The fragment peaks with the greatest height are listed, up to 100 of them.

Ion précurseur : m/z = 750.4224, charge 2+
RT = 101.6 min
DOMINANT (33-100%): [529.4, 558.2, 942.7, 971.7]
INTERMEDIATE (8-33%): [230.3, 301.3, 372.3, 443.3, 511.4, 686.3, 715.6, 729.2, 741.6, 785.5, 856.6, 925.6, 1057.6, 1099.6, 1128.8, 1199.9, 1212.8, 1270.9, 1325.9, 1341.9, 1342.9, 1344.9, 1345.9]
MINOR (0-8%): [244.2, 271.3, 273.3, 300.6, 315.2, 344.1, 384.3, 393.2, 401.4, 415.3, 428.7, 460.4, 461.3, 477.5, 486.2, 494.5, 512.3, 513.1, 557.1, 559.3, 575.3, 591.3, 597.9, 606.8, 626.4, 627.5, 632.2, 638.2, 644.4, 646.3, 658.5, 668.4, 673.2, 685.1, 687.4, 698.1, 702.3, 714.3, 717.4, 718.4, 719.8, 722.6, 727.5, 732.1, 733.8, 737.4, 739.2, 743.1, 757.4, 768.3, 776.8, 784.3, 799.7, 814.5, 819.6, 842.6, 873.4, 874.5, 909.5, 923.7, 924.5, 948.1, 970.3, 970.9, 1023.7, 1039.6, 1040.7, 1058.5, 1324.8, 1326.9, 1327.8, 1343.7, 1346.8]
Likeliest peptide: [+229.1629]-AAADQVADQLLR (99%)
Mods: a TMT 6/10/11-plex tag on the N-terminus | Precursor mass error: -0.3 ppm | Precursor neutral mass: 1498.830 Da | Termini: one end was not made by the enzyme
Fragment ions: b8 971.7; y4 529.4; b4 558.2; y8 942.7; parent-H2O++ 741.6; b5 686.3; y11 1199.9; b6 785.5; y8-NH3 925.6; y10 1128.8; y6 715.6; b2 372.3; y9 1057.6; b11 1325.9; y4-H2O 511.4; b1 301.3; b7 856.6; b3 443.3; b10 1212.8; b9 1099.6; y8-H2O 924.5; y7 814.5; y5 644.4; a1 273.3; b4 M+1 559.3; y3-NH3 384.3; y9-H2O 1039.6; y3 401.4; b5 M+1 687.4; y9 M+1 1058.5; b11 M+1 1326.9

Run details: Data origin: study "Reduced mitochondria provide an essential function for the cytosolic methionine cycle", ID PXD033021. The origin of the sample is Paratrimastix pyriformis. Sample details: material: cells; tmt channels: differential centrifugation subcellular fractions (LOPIT). Proteolytic enzyme: trypsin. MS instrument: Orbitrap Fusion | fragmentation: CID. Fragments were measured at unit resolution, so match them within 0.5 m/z.